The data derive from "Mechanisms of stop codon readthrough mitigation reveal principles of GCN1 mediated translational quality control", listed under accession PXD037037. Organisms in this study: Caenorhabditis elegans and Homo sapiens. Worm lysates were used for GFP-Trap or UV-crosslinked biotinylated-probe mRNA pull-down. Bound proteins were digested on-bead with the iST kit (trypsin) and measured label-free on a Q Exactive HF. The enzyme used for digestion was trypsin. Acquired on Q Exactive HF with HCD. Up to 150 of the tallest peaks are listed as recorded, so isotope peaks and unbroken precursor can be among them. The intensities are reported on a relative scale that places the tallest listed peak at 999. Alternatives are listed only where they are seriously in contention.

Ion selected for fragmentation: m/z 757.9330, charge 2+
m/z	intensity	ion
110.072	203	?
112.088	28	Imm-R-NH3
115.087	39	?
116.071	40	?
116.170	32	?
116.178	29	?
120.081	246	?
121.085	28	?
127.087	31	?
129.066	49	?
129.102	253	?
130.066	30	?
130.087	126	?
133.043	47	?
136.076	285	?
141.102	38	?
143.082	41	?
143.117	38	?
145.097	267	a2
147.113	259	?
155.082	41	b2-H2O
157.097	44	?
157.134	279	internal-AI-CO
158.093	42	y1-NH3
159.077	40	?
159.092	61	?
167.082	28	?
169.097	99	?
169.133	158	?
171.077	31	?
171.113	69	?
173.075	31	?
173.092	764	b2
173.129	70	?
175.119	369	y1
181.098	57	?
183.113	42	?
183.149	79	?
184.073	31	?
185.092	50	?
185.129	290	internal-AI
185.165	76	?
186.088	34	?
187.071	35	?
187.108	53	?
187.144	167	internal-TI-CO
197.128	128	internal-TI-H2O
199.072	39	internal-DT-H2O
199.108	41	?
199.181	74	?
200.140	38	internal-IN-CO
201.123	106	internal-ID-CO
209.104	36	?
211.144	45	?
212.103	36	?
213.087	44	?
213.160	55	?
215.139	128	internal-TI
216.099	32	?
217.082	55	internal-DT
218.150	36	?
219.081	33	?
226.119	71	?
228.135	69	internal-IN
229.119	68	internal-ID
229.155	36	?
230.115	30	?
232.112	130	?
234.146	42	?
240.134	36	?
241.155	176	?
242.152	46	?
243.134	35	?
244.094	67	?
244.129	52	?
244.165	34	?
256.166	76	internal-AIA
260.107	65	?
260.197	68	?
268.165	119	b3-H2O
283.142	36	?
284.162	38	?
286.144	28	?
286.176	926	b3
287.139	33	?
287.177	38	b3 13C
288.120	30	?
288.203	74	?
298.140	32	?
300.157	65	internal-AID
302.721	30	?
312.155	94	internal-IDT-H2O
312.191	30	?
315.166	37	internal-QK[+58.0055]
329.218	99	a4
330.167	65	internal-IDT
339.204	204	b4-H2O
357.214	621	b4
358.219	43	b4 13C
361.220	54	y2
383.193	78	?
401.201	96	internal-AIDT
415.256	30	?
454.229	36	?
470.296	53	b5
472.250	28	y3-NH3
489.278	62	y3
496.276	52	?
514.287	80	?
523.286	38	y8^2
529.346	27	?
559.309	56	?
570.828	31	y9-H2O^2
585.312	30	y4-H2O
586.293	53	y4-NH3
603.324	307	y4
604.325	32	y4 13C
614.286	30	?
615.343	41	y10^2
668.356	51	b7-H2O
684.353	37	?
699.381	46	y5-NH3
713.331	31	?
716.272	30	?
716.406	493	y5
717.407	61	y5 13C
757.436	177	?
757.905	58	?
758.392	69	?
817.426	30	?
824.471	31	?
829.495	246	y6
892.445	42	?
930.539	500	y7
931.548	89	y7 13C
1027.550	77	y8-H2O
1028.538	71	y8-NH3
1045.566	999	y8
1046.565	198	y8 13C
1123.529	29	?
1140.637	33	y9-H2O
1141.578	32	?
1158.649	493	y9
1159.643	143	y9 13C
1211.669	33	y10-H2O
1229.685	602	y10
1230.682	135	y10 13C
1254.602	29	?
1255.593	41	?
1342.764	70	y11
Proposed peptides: {"TAIAIDTIINQK[+58.0055]R": 0.75}